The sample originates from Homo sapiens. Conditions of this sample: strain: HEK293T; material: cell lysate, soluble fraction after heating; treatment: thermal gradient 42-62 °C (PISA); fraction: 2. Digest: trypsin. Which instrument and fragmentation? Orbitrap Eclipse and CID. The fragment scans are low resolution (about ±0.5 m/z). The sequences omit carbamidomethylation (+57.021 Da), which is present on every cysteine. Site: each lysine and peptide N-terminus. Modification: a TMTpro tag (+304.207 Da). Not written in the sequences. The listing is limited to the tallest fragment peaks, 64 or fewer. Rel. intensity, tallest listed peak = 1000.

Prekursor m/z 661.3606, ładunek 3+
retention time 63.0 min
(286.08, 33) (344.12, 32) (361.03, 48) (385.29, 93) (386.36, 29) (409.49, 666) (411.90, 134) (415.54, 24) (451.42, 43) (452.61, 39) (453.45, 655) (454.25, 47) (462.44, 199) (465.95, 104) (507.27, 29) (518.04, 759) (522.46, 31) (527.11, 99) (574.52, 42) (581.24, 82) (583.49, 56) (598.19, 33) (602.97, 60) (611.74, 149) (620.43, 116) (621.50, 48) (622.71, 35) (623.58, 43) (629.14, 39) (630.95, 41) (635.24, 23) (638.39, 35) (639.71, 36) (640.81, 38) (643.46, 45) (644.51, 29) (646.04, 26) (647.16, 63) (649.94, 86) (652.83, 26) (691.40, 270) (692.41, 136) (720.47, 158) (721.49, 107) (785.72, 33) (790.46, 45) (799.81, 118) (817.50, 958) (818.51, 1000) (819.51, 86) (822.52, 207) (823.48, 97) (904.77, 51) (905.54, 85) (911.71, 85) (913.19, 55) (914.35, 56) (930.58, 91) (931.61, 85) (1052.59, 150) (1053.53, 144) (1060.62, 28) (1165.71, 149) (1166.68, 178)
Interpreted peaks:
- 817.50: y7+
- 518.04: b7-H2O++
- 409.49: y7++
- 691.40: b4+
- 822.52: b5+
- 462.44: b6++
- 720.47: y6+
- 1052.59: b7+
- 1165.71: b8+
- 692.41: b4+ M+1
- 411.90: b5++
- 799.81: b12++
- 620.43: b3+
- 465.95: y8++
- 527.11: b7++
- 823.48: b5+ M+1
- 385.29: y3+
- 930.58: y8+
- 905.54: b6-H2O+
- 581.24: y10++
- 583.49: b8++
- 904.77: b14++
- 621.50: b3+ M+1
- 790.46: b12-H2O++
- 522.46: y4+
- 386.36: y3+ M+1
- 507.27: b2+
First choice: SDIAMTELPPTHPIR, firm
Chemical formula: C81[13C]7H145N21[15N]2O26S
Calculated monoisotopic mass: 1981.0627 Da
Share of listed intensity explained: 58%
Backbone bonds with an ion: 11 of 14
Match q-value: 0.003
Protein's organism: Homo sapiens
Measured neutral mass: 1981.060 Da
Peptide ends: one end was not made by the enzyme
Order not fixed by the main ion series: S1-D2, P10-T11, P13-I14